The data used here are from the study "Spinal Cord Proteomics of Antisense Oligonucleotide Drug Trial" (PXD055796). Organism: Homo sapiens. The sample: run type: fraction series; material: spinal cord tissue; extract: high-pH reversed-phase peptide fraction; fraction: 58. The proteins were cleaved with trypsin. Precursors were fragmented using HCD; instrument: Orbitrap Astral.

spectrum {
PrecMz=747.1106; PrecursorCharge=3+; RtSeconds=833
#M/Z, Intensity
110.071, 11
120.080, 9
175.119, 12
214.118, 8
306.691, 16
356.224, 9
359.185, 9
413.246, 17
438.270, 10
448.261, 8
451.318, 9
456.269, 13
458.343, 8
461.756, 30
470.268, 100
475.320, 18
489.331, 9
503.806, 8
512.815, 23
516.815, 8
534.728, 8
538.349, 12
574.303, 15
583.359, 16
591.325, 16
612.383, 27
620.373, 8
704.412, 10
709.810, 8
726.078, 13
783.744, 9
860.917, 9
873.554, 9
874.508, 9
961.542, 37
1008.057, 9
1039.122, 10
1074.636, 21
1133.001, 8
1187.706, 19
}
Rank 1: (tmtpro)-LGHVNNILISAVLPTAFR
How sure: 99%
Monoisotopic mass: 2238.3173 Da | Error: -3.3 ppm | Explained intensity: 66% | Bond coverage: 12 of 17 | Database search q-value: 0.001 | Protein's organism: Homo sapiens | Cleavage: one end was not made by the enzyme
Peak identities: 175.119 (y(1)), 591.325 (y(5)), 704.412 (y(6)), 874.508 (y(8)), 961.542 (y(9)), 1074.636 (y(10)), 1187.706 (y(11)), 475.320 (b(2)), 612.383 (b(3)), 306.691 (b(3)++), 356.224 (b(4)++), 413.246 (b(5)++), 470.268 (b(6)++), 583.359 (b(8)++), 574.303 (y(5)-NH3), 461.756 (b(6)-NH3++), 214.118 (internal-VN), 110.071 (H immonium), 120.080 (F immonium)